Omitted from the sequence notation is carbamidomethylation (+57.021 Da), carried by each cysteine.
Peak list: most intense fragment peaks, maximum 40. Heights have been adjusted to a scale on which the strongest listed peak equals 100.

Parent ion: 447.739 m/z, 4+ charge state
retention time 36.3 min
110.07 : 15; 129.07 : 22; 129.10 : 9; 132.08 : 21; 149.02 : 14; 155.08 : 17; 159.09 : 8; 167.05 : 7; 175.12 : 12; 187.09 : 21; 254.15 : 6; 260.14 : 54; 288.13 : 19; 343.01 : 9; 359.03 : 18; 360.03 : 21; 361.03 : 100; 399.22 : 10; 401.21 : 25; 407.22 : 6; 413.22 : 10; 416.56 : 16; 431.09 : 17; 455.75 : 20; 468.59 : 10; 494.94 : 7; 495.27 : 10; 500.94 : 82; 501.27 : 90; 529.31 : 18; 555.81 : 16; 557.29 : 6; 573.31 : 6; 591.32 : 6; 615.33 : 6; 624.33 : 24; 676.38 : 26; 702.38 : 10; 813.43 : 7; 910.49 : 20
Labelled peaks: 175.12 -> y1 +R; 401.21 -> y3 +PE; 529.31 -> y4 +K; 676.38 -> y5 +F; 813.43 -> y6 +H; 407.22 -> y6++; 910.49 -> y7 +P; 455.75 -> y7++; 555.81 -> y9++ +SL; 624.33 -> y10++ +H; 416.56 -> y10+++; 702.38 -> y12++ +GV; 468.59 -> y12+++; 500.94 -> y13+++ +P; 288.13 -> b2 +TW; 615.33 -> y10-H2O++; 260.14 -> a2; 155.08 -> int. PG; 254.15 -> int. PGV; 495.27 -> int. LPHF; 591.32 -> int. PGVHSL; 110.07 -> imm H; 159.09 -> imm W; 501.27 -> y13+++ M+1
Candidate sequences:
  TWPGVHSLPHFKPER 0.99
Monoisotopic mass: 1786.9267 Da | Explained intensity: 64% | Order not fixed by the main ion series: T1-W2, G4-V5, S7-L8, P13-E14

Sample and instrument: The sample derives from Homo sapiens. The data were collected using HCD fragmentation.